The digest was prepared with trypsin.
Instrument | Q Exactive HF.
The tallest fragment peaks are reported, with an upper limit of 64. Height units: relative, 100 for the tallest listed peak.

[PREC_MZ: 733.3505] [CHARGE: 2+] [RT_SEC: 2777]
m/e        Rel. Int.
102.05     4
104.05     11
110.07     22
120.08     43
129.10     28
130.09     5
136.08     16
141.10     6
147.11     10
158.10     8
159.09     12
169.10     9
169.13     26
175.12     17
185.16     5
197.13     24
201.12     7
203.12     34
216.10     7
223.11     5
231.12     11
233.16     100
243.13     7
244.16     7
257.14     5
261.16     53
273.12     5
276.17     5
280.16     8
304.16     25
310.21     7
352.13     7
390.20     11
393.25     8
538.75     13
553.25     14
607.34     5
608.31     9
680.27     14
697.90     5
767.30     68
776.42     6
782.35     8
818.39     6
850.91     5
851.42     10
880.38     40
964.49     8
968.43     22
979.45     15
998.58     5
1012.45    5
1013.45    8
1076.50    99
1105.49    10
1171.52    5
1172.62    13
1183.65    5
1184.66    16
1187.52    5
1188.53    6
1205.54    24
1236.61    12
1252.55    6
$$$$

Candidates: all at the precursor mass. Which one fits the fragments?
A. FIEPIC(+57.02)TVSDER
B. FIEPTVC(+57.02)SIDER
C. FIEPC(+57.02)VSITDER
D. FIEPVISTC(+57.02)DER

D, which is FIEPVISTC(+57.02)DER.

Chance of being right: 0.99
Peak labels: 175.12 (y1 +R) | 304.16 (y2 +E) | 680.27 (y5 +TC(+57.02)D) | 767.30 (y6 +S) | 880.38 (y7 +I) | 979.45 (y8 +V) | 1076.50 (y9 +P) | 538.75 (y9(2+)) | 1205.54 (y10 +E) | 261.16 (b2 +FI) | 390.20 (b3 +E) | 1187.52 (y10-18) | 233.16 (a2) | 169.13 (int. PV-28) | 197.13 (int. PV) | 201.12 (int. IS) | 243.13 (int. IE) | 310.21 (int. PVI) | 102.05 (imm E) | 120.08 (imm F) | 1188.53 (y10-18+i)